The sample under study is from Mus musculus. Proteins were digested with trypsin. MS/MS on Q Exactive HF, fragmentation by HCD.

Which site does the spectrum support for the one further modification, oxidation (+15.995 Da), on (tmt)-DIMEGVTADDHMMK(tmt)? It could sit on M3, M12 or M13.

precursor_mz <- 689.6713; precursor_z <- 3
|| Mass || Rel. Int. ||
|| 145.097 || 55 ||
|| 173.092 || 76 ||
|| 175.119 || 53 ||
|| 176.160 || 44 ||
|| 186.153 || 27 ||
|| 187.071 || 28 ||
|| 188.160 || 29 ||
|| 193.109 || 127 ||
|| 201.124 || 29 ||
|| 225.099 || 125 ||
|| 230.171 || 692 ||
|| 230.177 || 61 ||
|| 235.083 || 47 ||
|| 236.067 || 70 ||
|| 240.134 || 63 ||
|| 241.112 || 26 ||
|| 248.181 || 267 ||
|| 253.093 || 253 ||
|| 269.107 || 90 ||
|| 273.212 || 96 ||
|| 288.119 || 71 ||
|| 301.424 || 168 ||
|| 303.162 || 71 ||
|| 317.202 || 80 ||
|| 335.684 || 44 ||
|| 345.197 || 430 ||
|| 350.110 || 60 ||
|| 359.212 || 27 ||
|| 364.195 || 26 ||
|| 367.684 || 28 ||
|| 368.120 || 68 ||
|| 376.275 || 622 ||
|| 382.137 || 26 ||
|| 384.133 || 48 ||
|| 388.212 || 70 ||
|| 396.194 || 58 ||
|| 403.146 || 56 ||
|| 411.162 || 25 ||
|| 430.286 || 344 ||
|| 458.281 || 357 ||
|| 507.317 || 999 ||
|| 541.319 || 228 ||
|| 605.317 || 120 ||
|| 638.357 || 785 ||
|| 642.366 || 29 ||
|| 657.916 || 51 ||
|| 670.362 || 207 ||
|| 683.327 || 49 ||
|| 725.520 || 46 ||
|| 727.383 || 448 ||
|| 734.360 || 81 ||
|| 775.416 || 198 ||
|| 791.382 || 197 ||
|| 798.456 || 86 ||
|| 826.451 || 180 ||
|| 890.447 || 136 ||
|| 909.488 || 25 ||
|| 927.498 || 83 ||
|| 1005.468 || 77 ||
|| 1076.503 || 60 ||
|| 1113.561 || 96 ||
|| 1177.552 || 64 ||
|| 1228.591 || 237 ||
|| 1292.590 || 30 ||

The peptide is (tmt)-DIM(ox)EGVTADDHMMK(tmt), with the modification on M3. Agreement with y3 at 638.357, y4 at 775.416 and b5 at 791.382 is found for M3 but not for M12. The signal assigned to y2 at 507.317, y3 at 638.357 and y4 at 775.416 is compatible with M3 and not with M13.

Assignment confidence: firm
Peak identities:
m/z 376.275: y1
m/z 507.317: y2
m/z 638.357: y3
m/z 775.416: y4
m/z 388.212: y4^2
m/z 1005.468: y6
m/z 1076.503: y7
m/z 345.197: b1
m/z 458.281: b2
m/z 605.317: b3
m/z 734.360: b4
m/z 791.382: b5
m/z 890.447: b6
m/z 1177.552: b9
m/z 1292.590: b10
m/z 541.319: b3-64
m/z 670.362: b4-64
m/z 727.383: b5-64
m/z 826.451: b6-64
m/z 927.498: b7-64
m/z 1113.561: b9-64
m/z 1228.591: b10-64
m/z 317.202: a1
m/z 430.286: a2
m/z 145.097: int(TA-28)
m/z 173.092: int(TA)
m/z 187.071: int(EG)
m/z 201.124: int(VT)
m/z 225.099: int(DH-28)
m/z 241.112: int(HM-28)
m/z 253.093: int(DH)
m/z 269.107: int(HM)
m/z 288.119: int(TAD)
m/z 368.120: int(DDH)
m/z 384.133: int(DHM)
m/z 403.146: int(TADD)
m/z 230.171: whole tag